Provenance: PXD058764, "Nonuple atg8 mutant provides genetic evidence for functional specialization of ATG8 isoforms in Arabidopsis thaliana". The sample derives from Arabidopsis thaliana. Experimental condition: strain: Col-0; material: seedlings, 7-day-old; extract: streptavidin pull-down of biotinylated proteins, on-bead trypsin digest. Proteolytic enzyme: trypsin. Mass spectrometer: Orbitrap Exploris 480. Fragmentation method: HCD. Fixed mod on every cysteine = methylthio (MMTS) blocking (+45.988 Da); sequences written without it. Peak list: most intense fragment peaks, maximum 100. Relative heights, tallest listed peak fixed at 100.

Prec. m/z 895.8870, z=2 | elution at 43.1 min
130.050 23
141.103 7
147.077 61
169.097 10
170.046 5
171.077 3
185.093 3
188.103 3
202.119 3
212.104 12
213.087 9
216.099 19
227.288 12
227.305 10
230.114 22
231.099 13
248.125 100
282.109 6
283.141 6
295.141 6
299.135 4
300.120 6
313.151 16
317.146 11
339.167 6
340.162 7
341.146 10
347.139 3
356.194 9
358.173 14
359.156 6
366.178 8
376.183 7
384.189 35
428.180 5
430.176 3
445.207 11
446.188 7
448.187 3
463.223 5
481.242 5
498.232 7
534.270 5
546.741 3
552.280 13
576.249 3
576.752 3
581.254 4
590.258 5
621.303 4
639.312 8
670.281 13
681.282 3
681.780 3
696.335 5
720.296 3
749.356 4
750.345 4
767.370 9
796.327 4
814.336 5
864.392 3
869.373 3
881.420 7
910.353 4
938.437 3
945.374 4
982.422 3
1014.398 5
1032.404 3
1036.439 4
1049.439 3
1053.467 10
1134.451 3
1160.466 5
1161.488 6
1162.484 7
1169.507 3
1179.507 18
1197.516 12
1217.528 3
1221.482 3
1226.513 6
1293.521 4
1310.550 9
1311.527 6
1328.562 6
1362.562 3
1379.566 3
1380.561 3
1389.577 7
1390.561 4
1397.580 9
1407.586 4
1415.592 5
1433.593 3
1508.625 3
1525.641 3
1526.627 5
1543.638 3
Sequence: APNTPASGANGDGSMSQTQ
Match confidence: high
Modified residues: none
Molecular formula: C69H111N23O31S
Mass error: +3.2 ppm
Bonds covered: 16 of 18
Specificity: one end was not made by the enzyme
Ion assignments:
y1-NH3: 130.05
a2: 141.10
y1: 147.08
b2: 169.10
internal NT-CO: 188.10
internal PN: 212.10
internal NT: 216.10
y2-H2O: 230.11
y2-NH3: 231.10
y2: 248.13
b3: 283.14
internal PNT-H2O: 295.14
internal SQT-H2O: 299.14
internal PNT: 313.15
internal SQT: 317.15
internal MSQ: 347.14
a4: 356.19
y3-H2O: 358.17
y3-NH3: 359.16
b4-H2O: 366.18
y3: 376.18
b4: 384.19
y4-H2O: 445.21
y4-NH3: 446.19
internal MSQT: 448.19
b5: 481.24
internal PASGAN: 498.23
b6-H2O: 534.27
b6: 552.28
y5-H2O: 576.25
b7-H2O: 621.30
b7: 639.31
b8: 696.34
y7-H2O: 720.30
b9-H2O: 749.36
b9-NH3: 750.35
b9: 767.37
b10-NH3: 864.39
b10: 881.42
y9: 910.35
b11: 938.44
b12-NH3: 1036.44
b12: 1053.47
y12-H2O: 1134.45
b14-H2O: 1179.51
b14: 1197.52
y13-H2O: 1221.48
b15-NH3: 1311.53
b15: 1328.56
y15-H2O: 1389.58
y15-NH3: 1390.56
b16-H2O: 1397.58
y15: 1407.59
b16: 1415.59
y16: 1508.63
b17-H2O: 1525.64
b17-NH3: 1526.63
b17: 1543.64